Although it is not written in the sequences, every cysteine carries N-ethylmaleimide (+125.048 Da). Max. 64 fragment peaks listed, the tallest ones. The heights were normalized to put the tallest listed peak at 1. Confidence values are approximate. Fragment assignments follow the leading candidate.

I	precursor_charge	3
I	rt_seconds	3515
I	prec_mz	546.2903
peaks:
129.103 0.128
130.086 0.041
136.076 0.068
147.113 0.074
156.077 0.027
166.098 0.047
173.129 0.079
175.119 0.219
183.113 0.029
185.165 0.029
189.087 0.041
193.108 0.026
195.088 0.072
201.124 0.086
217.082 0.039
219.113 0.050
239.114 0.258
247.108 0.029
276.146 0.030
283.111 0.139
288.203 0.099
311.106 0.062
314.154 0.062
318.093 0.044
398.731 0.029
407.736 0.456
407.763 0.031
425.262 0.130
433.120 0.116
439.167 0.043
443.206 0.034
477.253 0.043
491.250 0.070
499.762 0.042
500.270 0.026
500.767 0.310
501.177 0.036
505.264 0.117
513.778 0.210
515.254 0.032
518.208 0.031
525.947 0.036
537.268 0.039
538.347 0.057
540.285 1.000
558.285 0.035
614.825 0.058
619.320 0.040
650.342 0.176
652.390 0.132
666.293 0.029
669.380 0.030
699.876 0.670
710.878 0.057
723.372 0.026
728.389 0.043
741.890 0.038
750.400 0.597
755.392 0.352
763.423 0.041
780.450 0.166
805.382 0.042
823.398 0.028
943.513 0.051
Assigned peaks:
ion	m/z
y1 +R	175.119
y6^2	407.736
y8^2 +AD	500.767
y9^2 +D	558.285
y10^2 +L	614.825
y11^2 +A	650.342
y12^2 +V	699.876
y13^2 +T	750.400
b2 +HT	239.114
b8	823.398
y5-NH3	669.380
y13-NH3^2	741.890
b6-H2O	619.320
b8-H2O	805.382
precursor-H2O^3	540.285
internal TV-CO	173.129
internal TV-H2O	183.113
internal TV	201.124
Proposed sequence: HTVALDADQNQIRR [confident]
Chemical formula: C67H113N25O23
Intensity explained: 57%
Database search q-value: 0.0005
Source protein: Transcription elongation factor SPT5 (Spt5, Q9V460)
Measured neutral mass: 1635.849 Da

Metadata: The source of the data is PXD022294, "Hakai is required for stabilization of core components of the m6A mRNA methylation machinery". The sample comes from Drosophila melanogaster. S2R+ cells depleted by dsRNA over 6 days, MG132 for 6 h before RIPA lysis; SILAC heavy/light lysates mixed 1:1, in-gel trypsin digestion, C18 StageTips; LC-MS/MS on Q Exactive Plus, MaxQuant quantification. Recorded for this sample: strain: S2R+; material: cells; genotype: control knockdown (lacZ dsRNA). Protein cleavage by trypsin. Instrument: Q Exactive Plus, HCD.